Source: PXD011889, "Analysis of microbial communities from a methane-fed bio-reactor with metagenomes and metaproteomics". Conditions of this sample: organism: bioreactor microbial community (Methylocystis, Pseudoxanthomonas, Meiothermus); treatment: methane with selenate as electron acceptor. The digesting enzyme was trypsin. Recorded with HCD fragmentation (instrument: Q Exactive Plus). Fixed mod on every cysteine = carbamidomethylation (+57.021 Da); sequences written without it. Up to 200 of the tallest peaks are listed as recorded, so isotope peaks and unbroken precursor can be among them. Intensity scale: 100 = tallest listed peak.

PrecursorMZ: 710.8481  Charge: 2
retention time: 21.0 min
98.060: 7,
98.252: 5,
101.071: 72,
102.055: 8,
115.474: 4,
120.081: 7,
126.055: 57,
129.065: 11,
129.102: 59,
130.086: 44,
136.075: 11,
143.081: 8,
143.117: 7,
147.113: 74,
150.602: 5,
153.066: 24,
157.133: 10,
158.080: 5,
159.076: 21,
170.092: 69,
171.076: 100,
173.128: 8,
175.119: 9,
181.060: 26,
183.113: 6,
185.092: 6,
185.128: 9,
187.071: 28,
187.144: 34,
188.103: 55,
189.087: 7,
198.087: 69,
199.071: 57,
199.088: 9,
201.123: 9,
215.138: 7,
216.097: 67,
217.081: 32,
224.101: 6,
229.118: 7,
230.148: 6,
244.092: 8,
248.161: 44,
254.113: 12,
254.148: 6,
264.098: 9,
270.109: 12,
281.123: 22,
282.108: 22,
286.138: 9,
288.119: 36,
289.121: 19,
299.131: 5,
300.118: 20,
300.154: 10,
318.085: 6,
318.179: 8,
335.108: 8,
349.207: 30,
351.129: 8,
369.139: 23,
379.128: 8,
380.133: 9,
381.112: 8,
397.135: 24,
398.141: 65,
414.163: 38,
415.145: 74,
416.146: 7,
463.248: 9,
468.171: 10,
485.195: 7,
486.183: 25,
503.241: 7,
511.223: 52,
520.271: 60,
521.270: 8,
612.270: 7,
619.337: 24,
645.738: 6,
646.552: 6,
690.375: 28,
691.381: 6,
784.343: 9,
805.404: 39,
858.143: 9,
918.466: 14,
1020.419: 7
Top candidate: QSTDALDAVGNTTK (very high)
PTMs: none | Chemical formula: C57H97N17O25 | Precursor mass error: -1.8 ppm | Bond coverage: 9 of 13 | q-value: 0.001 | Protein: K(+)-insensitive pyrophosphate-energized proton pump (hppA, A0A9W6LRV1) | Precursor neutral mass: 1419.682 Da
Annotated peaks: 101.071 (a1), 129.102 (y1-H2O), 130.086 (y1-NH3), 147.113 (y1), 157.133 (internal AL-CO), 159.076 (internal DA-CO), 171.076 (internal ST-H2O), 185.128 (internal AL), 187.071 (internal DA), 188.103 (a2), 189.087 (internal ST), 198.087 (b2-H2O), 199.071 (b2-NH3), 199.088 (b2-H2O+i), 201.123 (internal LD-CO), 216.097 (b2), 217.081 (internal TD), 229.118 (internal LD), 230.148 (y2-H2O), 248.161 (y2), 270.109 (internal TDA-H2O), 286.138 (internal DAV), 288.119 (internal TDA), 299.131 (b3-H2O), 300.118 (b3-NH3), 300.154 (internal DAL), 349.207 (y3), 414.163 (b4-H2O), 415.145 (b4-NH3), 416.146 (b4-NH3+i), 463.248 (y4), 485.195 (b5-H2O), 486.183 (b5-NH3), 503.241 (y5-NH3), 520.271 (y5), 521.270 (y5+i), 619.337 (y6), 690.375 (y7), 691.381 (y7+i), 784.343 (b8-H2O), 805.404 (y8)